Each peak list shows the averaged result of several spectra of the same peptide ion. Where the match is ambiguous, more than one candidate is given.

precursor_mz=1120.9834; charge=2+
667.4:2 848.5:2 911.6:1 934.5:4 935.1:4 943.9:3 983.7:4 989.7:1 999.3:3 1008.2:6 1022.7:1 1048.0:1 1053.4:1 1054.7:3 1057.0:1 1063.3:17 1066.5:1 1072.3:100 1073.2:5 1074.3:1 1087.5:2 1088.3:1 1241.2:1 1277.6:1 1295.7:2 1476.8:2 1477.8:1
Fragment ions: {"667.4": "y5", "943.9": "y15-98^2", "848.5": "b7-98", "1476.8": "b12-98", "934.5": "b15-98^2", "999.3": "b16-98^2", "1072.3": "precursor-98^2", "1477.8": "b12-98 isotope"}
Ranked matches:
#1 KKYS(ph)DEDIRDEDYIDEK [0.90]
Monoisotopic mass: 2239.9522 Da
Intensity explained: 68%
Cleavages seen: 1 of 16
Residues whose order the peaks leave open: K1-D12, Y13-K17

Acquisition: Sample origin: Plasmodium falciparum. Fragmented using CID. Fragment masses are of low resolution, good to about 0.5 m/z.